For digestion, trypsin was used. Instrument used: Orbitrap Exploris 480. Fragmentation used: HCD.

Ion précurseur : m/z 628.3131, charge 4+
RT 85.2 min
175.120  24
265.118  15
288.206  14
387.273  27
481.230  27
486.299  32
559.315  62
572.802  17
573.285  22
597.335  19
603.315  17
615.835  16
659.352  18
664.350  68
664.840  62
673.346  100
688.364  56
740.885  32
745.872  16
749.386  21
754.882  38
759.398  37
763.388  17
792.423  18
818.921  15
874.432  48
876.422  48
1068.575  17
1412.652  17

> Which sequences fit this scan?
REFQREDIALSYQDAEGDLVR
How sure: firm, 99%
Next best: none found

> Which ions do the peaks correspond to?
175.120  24 y1
265.118  15 ?
288.206  14 ?
387.273  27 y3
481.230  27 b7²⁺
486.299  32 ?
559.315  62 y5
572.802  17 ?
573.285  22 b9²⁺
597.335  19 ?
603.315  17 ?
615.835  16 ?
659.352  18 ?
664.350  68 b11-H2O²⁺
664.840  62 b11-NH3²⁺
673.346  100 b11²⁺
688.364  56 y6
740.885  32 ?
745.872  16 b12-H2O²⁺
749.386  21 ?
754.882  38 b12²⁺
759.398  37 y7
763.388  17 ?
792.423  18 ?
818.921  15 b13²⁺
874.432  48 y8
876.422  48 b14²⁺
1068.575  17 ?
1412.652  17 ?